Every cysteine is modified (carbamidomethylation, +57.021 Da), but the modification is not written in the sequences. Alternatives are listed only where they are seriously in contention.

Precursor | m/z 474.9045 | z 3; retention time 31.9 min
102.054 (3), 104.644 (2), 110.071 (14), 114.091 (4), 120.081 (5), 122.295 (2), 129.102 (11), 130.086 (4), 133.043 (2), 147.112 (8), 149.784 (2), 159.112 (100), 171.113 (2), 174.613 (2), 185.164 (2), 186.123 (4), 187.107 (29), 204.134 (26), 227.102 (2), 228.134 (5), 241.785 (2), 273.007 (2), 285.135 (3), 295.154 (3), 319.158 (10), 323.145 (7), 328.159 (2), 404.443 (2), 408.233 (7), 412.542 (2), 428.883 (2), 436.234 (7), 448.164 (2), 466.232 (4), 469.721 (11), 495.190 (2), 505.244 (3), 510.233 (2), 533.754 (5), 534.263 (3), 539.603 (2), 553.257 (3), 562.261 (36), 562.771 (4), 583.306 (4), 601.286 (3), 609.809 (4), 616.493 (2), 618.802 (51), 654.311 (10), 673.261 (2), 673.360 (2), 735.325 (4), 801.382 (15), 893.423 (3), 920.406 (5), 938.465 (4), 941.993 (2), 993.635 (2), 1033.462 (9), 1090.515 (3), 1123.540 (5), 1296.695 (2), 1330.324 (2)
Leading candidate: SVLGGAHFSTFDGK
Match confidence: secure
Other possibilities: none
Mods: none
Protein match: Mucin-5AC (MUC5AC, P98088)
Protein positions: 435-448
Protein's organism: Homo sapiens
Precursor neutral mass: 1421.692 Da
Residues whose order the peaks leave open: S1-V2, S9-T10
Peak annotations: 110.071 is imm(H), 120.081 is imm(F), 129.102 is y1-H2O, 130.086 is y1-NH3, 147.112 is y1, 159.112 is a2, 171.113 is int LG, 186.123 is y2-H2O, 187.107 is b2, 204.134 is y2, 228.134 is int LGG, 285.135 is int HF, 319.158 is y3, 323.145 is int GGAH, 466.232 is y4, 469.721 is y8++, 505.244 is y9++, 533.754 is y10++, 553.257 is y11-H2O++, 562.261 is y11++, 601.286 is b12-H2O++, 609.809 is y12-H2O++, 618.802 is y12++, 654.311 is y6, 801.382 is y7

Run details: The analysed material came from Homo sapiens. Dissociation method: HCD.